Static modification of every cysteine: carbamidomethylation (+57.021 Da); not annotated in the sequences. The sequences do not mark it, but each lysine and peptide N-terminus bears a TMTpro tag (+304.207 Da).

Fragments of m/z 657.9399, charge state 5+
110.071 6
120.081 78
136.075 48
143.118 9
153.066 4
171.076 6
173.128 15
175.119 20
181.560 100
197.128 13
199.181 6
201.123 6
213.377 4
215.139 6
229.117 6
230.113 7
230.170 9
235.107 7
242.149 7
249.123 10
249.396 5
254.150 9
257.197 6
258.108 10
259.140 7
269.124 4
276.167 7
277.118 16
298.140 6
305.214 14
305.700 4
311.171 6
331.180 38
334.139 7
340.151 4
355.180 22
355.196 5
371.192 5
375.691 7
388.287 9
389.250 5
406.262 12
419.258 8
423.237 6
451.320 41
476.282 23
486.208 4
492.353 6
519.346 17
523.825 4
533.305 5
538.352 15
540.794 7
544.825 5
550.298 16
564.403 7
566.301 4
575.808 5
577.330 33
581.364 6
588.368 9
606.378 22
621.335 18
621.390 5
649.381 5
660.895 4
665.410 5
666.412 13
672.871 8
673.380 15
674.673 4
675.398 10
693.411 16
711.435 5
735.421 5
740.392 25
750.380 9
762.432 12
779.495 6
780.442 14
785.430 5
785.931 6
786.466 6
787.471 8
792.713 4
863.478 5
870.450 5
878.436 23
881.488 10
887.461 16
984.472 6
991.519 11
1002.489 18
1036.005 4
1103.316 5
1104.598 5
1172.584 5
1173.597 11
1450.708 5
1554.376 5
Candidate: TLSSSTQASLEIDSLFEGIDFYTSITR, 0.80 or TLSSSTQATLEIDSLFEGVDFYTSITR, 0.15
The fragments do not clearly separate these candidates.
Annotated peaks (top candidate):
175.119: y1
276.167: y2
389.250: y3
476.282: y4
577.330: y5
740.392: y6
887.461: y7
1002.489: y8
1172.584: y10
406.262: b1
519.346: b2
606.378: b3
693.411: b4
780.442: b5
881.488: b6
259.140: y2-NH3
984.472: y8-H2O
588.368: b3-H2O
675.398: b4-H2O
762.432: b5-H2O
863.478: b6-H2O
334.139: FEG internal
120.081: immonium F
136.075: immonium Y
305.214: cleaved tag

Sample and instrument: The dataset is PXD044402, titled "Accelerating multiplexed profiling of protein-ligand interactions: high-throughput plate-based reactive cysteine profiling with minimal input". The sample under study is from Homo sapiens. Sample conditions: strain: HEK293T; material: cell lysate; extract: DBIA-labelled cysteine peptides, streptavidin enrichment. The digestion used trypsin. For these measurements the instrument was Orbitrap Eclipse and fragmentation was done by HCD.